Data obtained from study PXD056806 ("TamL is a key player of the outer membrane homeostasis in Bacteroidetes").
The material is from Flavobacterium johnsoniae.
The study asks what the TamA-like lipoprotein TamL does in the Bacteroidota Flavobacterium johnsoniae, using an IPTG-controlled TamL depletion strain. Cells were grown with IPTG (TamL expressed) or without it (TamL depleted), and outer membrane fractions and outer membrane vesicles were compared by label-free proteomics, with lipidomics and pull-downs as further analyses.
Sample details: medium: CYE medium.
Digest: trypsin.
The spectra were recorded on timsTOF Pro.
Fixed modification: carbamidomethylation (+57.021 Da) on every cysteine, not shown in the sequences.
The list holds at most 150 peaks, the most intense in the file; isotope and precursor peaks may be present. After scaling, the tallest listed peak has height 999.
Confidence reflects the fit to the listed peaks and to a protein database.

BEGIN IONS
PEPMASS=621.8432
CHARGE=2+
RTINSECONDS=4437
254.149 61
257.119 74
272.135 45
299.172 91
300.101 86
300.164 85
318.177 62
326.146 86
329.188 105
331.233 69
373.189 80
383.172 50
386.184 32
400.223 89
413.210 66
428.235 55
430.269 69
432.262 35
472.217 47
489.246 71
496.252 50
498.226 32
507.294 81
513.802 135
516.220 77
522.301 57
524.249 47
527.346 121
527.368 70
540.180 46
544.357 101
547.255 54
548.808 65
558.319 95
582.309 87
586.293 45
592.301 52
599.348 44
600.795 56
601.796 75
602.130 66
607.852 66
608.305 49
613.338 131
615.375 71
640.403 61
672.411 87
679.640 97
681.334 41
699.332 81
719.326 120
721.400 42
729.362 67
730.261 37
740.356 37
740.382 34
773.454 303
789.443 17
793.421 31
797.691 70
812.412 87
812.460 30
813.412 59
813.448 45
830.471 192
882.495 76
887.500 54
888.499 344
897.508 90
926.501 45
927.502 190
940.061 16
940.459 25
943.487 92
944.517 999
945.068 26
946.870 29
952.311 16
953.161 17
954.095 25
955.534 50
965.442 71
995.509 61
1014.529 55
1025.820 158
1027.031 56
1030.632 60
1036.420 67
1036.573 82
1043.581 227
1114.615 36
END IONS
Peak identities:
- y3 +GNK, 318.177
- y6 +ALI, 615.375
- y7 +G, 672.411
- y8 +T, 773.454
- y9 +G, 830.471
- y10 +G, 887.500
- y11 +G, 944.517
- y12 +V, 1043.581
- y12++, 522.301
- y13 +A, 1114.615
- b4, 299.172
- b6 +GG, 413.210
- b10, 699.332
- b11 +L, 812.412
- y3-H2O, 300.164
- y9-H2O, 812.460
- y9-NH3, 813.448
- y11-H2O, 926.501
- y11-NH3, 927.502
- y13-H2O++, 548.808
- b10-H2O, 681.334
- precursor-NH3++, 613.338
- b11 isotope, 813.412
Proposed sequence: GAAVGGGTGALIGNK
Assignment confidence: almost certain
Modifications: none
Molecular formula: C52H91N17O18
Backbone bonds with an ion: 11 of 14
Order not shown by the fragments: G1-A2, G13-K15